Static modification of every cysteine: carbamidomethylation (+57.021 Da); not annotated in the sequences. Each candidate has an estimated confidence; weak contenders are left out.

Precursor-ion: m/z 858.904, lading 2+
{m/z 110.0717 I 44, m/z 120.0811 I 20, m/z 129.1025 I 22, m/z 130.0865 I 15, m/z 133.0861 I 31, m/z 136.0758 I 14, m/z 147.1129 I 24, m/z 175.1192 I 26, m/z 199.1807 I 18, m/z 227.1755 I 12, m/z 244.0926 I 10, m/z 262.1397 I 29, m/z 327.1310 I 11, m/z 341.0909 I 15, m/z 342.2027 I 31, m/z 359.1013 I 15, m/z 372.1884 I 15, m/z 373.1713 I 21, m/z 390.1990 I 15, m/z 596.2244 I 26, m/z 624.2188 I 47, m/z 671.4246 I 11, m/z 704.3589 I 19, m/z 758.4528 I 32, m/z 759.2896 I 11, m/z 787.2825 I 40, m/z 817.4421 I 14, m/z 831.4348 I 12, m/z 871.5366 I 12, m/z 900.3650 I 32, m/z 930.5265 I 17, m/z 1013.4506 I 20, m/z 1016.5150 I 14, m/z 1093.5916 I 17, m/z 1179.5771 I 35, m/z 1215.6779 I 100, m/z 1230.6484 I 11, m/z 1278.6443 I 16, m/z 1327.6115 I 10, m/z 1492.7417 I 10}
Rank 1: CSQ(-nh3)AGHYLLSNIQDK (75%)
Observed mass: 1715.793 Da
Identified fragments: 147.1129 [y1], 262.1397 [y2], 390.1990 [y3], 704.3589 [y6], 817.4421 [y7], 930.5265 [y8], 1093.5916 [y9], 1230.6484 [y10], 359.1013 [b3], 624.2188 [b6], 787.2825 [b7], 900.3650 [b8], 1013.4506 [b9], 1327.6115 [b12], 129.1025 [y1-H2O], 130.0865 [y1-NH3], 372.1884 [y3-H2O], 373.1713 [y3-NH3], 341.0909 [b3-H2O], 596.2244 [a6], 759.2896 [a7], 199.1807 [internal-LL-CO], 227.1755 [internal-LL], 244.0926 [internal-QD], 327.1310 [internal-SQ(-nh3)AG], 110.0717 [H immonium], 136.0758 [Y immonium]

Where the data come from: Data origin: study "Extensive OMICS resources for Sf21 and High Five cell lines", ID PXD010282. The study's record names Spodoptera frugiperda and Trichoplusia ni. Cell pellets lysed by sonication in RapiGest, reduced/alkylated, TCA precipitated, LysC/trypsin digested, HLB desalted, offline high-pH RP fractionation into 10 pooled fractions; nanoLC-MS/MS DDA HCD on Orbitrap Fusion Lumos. The enzyme used for digestion was trypsin. Where isotope peaks gave a fragment's charge, it was converted to its singly charged m/z.